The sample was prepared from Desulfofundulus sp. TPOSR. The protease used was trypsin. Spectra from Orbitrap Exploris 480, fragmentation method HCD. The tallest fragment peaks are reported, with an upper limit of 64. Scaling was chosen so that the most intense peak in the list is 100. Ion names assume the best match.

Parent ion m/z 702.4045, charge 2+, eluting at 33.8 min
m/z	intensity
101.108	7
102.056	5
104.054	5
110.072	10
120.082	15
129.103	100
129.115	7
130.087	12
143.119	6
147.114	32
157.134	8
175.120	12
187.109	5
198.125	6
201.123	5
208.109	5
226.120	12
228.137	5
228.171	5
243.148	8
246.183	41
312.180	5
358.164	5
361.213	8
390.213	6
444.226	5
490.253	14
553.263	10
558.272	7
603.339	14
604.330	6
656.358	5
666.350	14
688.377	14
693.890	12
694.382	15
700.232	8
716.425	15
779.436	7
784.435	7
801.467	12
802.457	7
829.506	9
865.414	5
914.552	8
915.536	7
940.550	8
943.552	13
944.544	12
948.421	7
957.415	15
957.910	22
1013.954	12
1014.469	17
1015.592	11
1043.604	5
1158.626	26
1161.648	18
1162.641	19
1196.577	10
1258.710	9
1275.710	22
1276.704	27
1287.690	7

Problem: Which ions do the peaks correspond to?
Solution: {"y1": 147.114, "y2": 246.183, "y3": 361.213, "y4": 490.253, "y5": 603.339, "y6": 716.425, "y7": 829.506, "y8": 943.552, "y10": 1161.648, "y11": 1275.710, "b2": 243.148, "b3": 390.213, "b6": 688.377, "b7": 801.467, "b8": 914.552, "b9": 1043.604, "b10": 1158.626, "y1-H2O": 129.103, "y1-NH3": 130.087, "y2-H2O": 228.171, "b2-NH3": 226.120, "b4-NH3": 444.226, "b5-NH3": 558.272, "b7-NH3": 784.435, "a1": 101.108, "p-NH3++": 693.890, "int. NL": 228.137, "int. LED": 358.164, "immonium E": 102.056, "immonium F": 120.082, "y11 M+1": 1276.704}

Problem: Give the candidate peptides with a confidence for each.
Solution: {"KNFANLLLEDVK": "99%"}